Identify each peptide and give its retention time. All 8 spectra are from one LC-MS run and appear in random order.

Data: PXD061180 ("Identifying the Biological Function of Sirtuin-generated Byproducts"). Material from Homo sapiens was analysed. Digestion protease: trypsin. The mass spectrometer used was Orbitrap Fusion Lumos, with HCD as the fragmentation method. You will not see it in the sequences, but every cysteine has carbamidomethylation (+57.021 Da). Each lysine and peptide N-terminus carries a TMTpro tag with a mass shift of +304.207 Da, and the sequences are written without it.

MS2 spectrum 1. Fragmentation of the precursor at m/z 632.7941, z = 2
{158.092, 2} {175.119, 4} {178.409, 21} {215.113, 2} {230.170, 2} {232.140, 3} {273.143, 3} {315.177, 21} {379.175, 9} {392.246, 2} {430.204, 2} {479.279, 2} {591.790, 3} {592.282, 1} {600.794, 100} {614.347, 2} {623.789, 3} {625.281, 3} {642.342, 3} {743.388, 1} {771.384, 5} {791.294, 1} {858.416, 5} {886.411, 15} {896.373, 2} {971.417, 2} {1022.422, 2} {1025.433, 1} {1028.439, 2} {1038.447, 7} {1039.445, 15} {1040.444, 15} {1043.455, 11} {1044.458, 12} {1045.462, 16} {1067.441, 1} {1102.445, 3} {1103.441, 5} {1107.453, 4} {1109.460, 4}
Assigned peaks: 175.119 [y1 +R], 232.140 [y2 +G], 379.175 [y3 +M(ox)], 392.246 [b1 +S], 479.279 [b2 +S], 642.342 [b3 +Y], 771.384 [b4 +E], 886.411 [b5 +D], 158.092 [y1-NH3], 215.113 [y2-NH3], 315.177 [y3-CH4SO], 430.204 [y4-CH4SO], 614.347 [a3], 743.388 [a4], 858.416 [a5], 600.794 [precursor-CH4SO++], 623.789 [precursor-H2O++]
Sequence: SSYEDM(ox)GR
Assignment confidence: 99%
RT (min): 8.6

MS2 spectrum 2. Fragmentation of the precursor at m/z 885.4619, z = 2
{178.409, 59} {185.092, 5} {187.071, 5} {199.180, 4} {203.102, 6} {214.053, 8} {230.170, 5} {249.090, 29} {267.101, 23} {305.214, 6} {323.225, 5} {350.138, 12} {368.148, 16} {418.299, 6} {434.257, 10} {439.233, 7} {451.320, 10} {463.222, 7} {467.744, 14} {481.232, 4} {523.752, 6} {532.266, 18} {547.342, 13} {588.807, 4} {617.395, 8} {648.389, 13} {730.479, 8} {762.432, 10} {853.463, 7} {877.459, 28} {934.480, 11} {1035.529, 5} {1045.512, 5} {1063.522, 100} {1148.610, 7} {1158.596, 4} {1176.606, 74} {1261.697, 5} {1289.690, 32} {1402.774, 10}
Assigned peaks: 267.101 [y2 +M(ox)T], 368.148 [y3 +T], 481.232 [y4 +L], 434.257 [b1 +E], 547.342 [b2 +L], 648.389 [b3 +T], 762.432 [b4 +N], 877.459 [b5 +D], 934.480 [b6 +G], 1063.522 [b7 +E], 1176.606 [b8 +L], 1289.690 [b9 +I], 1402.774 [b10 +L], 203.102 [y2-CH4SO], 249.090 [y2-H2O], 350.138 [y3-H2O], 463.222 [y4-H2O], 1045.512 [b7-H2O], 1158.596 [b8-H2O], 1035.529 [a7], 1148.610 [a8], 1261.697 [a9], 853.463 [precursor-CH4SO++], 187.071 [GE internal], 305.214 [whole tag]
Sequence: ELTNDGELILTM(ox)T
Assignment confidence: 99%
RT (min): 65.4

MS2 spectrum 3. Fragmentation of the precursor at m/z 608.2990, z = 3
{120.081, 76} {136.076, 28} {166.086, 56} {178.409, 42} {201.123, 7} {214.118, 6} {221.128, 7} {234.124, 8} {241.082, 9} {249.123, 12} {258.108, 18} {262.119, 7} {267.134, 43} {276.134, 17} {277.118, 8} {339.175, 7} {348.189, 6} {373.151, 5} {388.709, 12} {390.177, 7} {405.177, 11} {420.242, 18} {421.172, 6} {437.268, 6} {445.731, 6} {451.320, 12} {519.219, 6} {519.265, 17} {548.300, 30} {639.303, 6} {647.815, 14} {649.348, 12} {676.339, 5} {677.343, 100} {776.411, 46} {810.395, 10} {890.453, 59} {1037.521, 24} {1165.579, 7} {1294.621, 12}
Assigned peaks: 166.086 [y1 +F], 267.134 [y2 +T], 420.242 [b1 +D], 548.300 [b2 +Q], 677.343 [b3 +E], 776.411 [b4 +V], 890.453 [b5 +N], 1037.521 [b6 +F], 1165.579 [b7 +Q], 1294.621 [b8 +E], 249.123 [y2-H2O], 348.189 [y3-H2O], 649.348 [a3], 201.123 [VT internal], 214.118 [VN internal], 234.124 [NF-CO internal], 258.108 [QE internal], 262.119 [NF internal], 276.134 [FQ internal], 390.177 [NFQ internal], 405.177 [FQE internal], 421.172 [QEY internal], 519.219 [NFQE internal], 120.081 [immonium F], 136.076 [immonium Y]
Sequence: DQEVNFQEYVTF
Assignment confidence: 99%
RT (min): 79.9

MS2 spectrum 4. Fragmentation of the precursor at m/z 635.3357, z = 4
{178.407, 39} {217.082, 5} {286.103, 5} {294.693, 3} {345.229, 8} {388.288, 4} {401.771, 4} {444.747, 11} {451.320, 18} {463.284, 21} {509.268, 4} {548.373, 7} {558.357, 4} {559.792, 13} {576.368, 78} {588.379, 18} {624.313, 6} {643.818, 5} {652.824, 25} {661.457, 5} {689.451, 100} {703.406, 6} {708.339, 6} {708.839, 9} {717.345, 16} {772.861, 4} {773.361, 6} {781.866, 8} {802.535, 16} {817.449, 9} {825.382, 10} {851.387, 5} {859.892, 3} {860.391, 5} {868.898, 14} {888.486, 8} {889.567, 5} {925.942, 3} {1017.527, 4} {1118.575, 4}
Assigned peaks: 451.320 [y1 +K], 588.379 [y2 +H], 294.693 [y2++], 703.406 [y3 +N(deam)], 817.449 [y4 +N], 888.486 [y5 +A], 444.747 [y5++], 1017.527 [y6 +E], 509.268 [y6++], 1118.575 [y7 +T], 559.792 [y7++], 624.313 [y8++ +E], 652.824 [y9++ +G], 717.345 [y10++ +E], 781.866 [y11++ +E], 825.382 [y12++ +S], 868.898 [y13++ +S], 463.284 [b2 +GT], 576.368 [b3 +I], 689.451 [b4 +L], 802.535 [b5 +I], 889.567 [b6 +S], 643.818 [y9-H2O++], 708.339 [y10-H2O++], 772.861 [y11-H2O++], 859.892 [y13-H2O++], 860.391 [y13-NH3++], 558.357 [b3-H2O], 548.373 [a3], 661.457 [a4], 217.082 [SE internal], 708.839 [y10-H2O++ iso1], 773.361 [y11-H2O++ iso1]
Sequence: GTILISSEEGETEANN(deam)HK
Assignment confidence: 95%
RT (min): 24.7

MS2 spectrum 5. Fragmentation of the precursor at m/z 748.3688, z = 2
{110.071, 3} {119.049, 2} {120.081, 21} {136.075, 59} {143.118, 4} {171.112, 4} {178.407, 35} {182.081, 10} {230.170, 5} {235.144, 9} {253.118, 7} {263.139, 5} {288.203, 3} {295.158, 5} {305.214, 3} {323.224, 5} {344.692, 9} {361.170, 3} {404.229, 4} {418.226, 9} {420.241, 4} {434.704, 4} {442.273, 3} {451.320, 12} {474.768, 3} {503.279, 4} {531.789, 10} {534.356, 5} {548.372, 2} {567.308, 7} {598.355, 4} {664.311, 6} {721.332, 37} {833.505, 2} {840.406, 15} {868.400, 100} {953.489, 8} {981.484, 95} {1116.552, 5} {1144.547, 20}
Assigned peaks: 182.081 [y1 +Y], 253.118 [y2 +A], 420.241 [b1 +D], 664.311 [b3 +ED], 721.332 [b4 +G], 868.400 [b5 +F], 981.484 [b6 +L], 1144.547 [b7 +Y], 840.406 [a5], 953.489 [a6], 1116.552 [a7], 143.118 [VA-CO internal], 171.112 [VA internal], 235.144 [YV-CO internal], 263.139 [YV internal], 120.081 [immonium F], 136.075 [immonium Y], 305.214 [whole tag]
Sequence: DEDGFLYVAY
Assignment confidence: 99%
RT (min): 74.6

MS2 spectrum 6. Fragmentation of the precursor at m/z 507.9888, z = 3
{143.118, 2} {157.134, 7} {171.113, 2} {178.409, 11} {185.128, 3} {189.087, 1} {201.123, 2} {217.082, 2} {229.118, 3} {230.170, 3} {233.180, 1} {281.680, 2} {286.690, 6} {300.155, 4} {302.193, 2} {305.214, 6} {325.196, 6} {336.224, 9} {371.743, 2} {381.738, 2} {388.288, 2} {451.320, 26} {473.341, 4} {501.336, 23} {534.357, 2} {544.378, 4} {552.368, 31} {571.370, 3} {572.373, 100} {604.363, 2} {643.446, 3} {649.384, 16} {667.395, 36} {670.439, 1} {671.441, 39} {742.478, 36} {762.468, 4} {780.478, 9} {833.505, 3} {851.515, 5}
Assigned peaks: 451.320 [y1 +K], 552.368 [y2 +T], 667.395 [y3 +D], 780.478 [y4 +L], 851.515 [y5 +A], 501.336 [b2 +PV], 572.373 [b3 +A], 671.441 [b4 +V], 742.478 [b5 +A], 534.357 [y2-H2O], 649.384 [y3-H2O], 325.196 [y3-H2O++], 762.468 [y4-H2O], 381.738 [y4-H2O++], 833.505 [y5-H2O], 473.341 [a2], 544.378 [a3], 643.446 [a4], 143.118 [VA-CO internal], 157.134 [AL-CO internal], 171.113 [VA internal], 185.128 [AL internal], 189.087 [DT-CO internal], 201.123 [LD-CO internal], 217.082 [DT internal], 229.118 [LD internal], 300.155 [ALD internal], 305.214 [whole tag]
Sequence: PVAVALDTK
Assignment confidence: 99%
RT (min): 44.1

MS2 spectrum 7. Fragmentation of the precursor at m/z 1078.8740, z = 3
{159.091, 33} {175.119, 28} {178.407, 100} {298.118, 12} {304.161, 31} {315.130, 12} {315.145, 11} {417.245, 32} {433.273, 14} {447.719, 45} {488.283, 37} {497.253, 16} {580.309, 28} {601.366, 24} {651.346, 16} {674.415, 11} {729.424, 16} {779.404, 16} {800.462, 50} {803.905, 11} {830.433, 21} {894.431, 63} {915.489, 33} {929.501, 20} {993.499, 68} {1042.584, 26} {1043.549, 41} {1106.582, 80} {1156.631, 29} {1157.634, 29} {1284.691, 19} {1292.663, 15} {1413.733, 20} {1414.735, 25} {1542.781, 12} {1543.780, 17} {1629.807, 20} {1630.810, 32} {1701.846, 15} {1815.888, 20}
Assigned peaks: 175.119 [y1 +R], 304.161 [y2 +E], 417.245 [y3 +I], 488.283 [y4 +A], 601.366 [y5 +L], 729.424 [y6 +Q], 800.462 [y7 +A], 915.489 [y8 +D], 1043.549 [y9 +Q], 1156.631 [y10 +L], 1284.691 [y11 +Q], 1413.733 [y12 +E], 1542.781 [y13 +E], 1629.807 [y14 +S], 433.273 [b2 +GA], 580.309 [b3 +M(ox)], 651.346 [b4 +A], 779.404 [b5 +Q], 894.431 [b6 +D], 993.499 [b7 +V], 1106.582 [b8 +I], 1292.663 [b9 +W], 830.433 [b6-CH4SO], 929.501 [b7-CH4SO], 1042.584 [b8-CH4SO], 315.130 [AQD internal], 315.145 [WQ internal], 159.091 [immonium W], 1157.634 [y10 iso1], 1414.735 [y12 iso1], 1543.780 [y13 iso1], 1630.810 [y14 iso1]
Sequence: GAM(ox)AQDVIWQNASEEQLQDAQLAIER
Assignment confidence: 99%
RT (min): 71.0

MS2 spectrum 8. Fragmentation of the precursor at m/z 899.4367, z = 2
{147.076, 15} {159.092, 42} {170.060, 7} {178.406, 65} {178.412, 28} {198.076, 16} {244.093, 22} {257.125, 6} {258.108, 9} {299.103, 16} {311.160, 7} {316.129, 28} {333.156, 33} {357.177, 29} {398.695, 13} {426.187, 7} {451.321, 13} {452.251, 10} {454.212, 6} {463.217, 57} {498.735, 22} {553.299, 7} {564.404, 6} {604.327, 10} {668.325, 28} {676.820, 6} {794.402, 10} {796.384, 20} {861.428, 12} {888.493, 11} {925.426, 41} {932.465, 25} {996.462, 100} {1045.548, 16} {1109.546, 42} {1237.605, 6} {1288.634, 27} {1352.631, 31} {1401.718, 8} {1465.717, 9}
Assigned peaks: 147.076 [y1 +Q], 333.156 [y2 +W], 452.251 [b1 +M(ox)], 553.299 [b2 +T], 668.325 [b3 +D], 796.384 [b4 +Q], 925.426 [b5 +E], 996.462 [b6 +A], 1109.546 [b7 +I], 1237.605 [b8 +Q], 1352.631 [b9 +D], 1465.717 [b10 +L], 316.129 [y2-NH3], 604.327 [b3-CH4SO], 861.428 [b5-CH4SO], 932.465 [b6-CH4SO], 1045.548 [b7-CH4SO], 1288.634 [b9-CH4SO], 1401.718 [b10-CH4SO], 244.093 [DQ internal], 258.108 [QE internal], 357.177 [IQD internal], 159.092 [immonium W]
Sequence: M(ox)TDQEAIQDLWQ
Assignment confidence: 99%
RT (min): 58.6